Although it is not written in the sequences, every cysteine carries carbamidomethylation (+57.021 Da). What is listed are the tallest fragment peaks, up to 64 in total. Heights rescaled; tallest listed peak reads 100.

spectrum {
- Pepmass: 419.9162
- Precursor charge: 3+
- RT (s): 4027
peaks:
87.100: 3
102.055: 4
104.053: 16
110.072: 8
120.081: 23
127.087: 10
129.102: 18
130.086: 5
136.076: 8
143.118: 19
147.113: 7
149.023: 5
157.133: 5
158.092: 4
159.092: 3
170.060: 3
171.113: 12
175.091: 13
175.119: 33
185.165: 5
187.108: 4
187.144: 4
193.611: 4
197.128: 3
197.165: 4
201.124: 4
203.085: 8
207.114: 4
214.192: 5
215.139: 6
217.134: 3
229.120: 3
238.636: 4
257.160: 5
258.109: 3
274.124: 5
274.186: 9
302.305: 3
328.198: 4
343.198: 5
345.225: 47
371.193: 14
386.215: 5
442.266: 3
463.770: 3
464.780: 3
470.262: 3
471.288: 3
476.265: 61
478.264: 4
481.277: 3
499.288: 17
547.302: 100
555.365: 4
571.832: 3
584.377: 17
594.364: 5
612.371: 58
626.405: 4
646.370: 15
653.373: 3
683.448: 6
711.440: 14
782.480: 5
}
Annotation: 102.06 is immonium E, 104.05 is immonium M, 143.12 is int GL-CO, 158.09 is y1-NH3, 171.11 is int GL, 175.09 is int AM-CO, 175.12 is y1, 203.09 is int AM, 214.19 is a2, 238.64 is y4++, 257.16 is y2-NH3, 258.11 is int AEG, 274.12 is int AMA, 274.19 is y2, 328.20 is y3-NH3, 345.23 is y3, 371.19 is int IAEG, 442.27 is b4, 476.27 is y4, 481.28 is b5-H2O, 499.29 is b5, 547.30 is y5, 584.38 is a6, 594.36 is b6-H2O, 612.37 is b6, 646.37 is y6, 683.45 is a7, 711.44 is b7, 782.48 is b8
First choice: KIAEGLVAMAVR (0.99)
Calculated monoisotopic mass: 1256.7275 Da
Mass error: -0.6 ppm
Neutral mass: 1256.727 Da
Stretches of unproven order: K1-E4

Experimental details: Digest: trypsin.